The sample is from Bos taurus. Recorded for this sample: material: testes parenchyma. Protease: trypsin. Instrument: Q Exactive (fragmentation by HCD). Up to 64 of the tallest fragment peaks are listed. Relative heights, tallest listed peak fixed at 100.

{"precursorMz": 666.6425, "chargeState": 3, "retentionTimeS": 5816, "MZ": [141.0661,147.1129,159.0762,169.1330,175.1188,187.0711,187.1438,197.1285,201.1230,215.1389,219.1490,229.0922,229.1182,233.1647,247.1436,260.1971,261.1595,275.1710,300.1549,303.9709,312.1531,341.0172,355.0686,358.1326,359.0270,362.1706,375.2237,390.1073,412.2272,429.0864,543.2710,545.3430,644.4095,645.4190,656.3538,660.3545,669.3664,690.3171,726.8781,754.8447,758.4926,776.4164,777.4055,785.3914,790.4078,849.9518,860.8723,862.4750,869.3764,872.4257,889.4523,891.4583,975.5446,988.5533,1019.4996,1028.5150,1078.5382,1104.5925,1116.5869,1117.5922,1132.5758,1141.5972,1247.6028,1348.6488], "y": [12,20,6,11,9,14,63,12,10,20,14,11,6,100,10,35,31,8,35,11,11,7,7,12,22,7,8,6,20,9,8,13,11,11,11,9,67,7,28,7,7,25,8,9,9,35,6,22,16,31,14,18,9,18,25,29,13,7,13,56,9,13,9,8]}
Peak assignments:
y1 +K: 147.1129
y2 +Q: 275.1710
y3 +H: 412.2272
y4 +M: 543.2710
y5 +L: 656.3538
y6 +E: 785.3914
y7 +S: 872.4257
y8 +F: 1019.4996
y9 +L: 1132.5758
y10 +D: 1247.6028
y11 +T: 1348.6488
y12++ +C[+57.0215]: 754.8447
y14++ +ND: 869.3764
b2 +FI: 261.1595
y14-NH3++: 860.8723
a2: 233.1647
internal NDC[+57.0215]: 390.1073
Best candidate: FINDC[+57.0215]TDLFSELMHQK (99%)
Modifications: carbamidomethylation on C5
Elemental formula: C87H132N22O28S2
Theoretical neutral mass: 1996.9023 Da
Matched intensity: 29%
Protein match: E3 UFM1-protein ligase 1 (UFL1, A1A4I9)
Taxon: Bos taurus
Measured neutral mass: 1996.906 Da
Order taken from the database: F1-I2, N3-D4
Another precursor seems to contribute: ADIFVDPVLHTAC[+57.0215]ALDIK (3+), giving b2 187.0711, y2 260.1971, b3 300.1549, y3 375.2237, y7 790.4078, y8 891.4583, y9 1028.5150, y10 1141.5972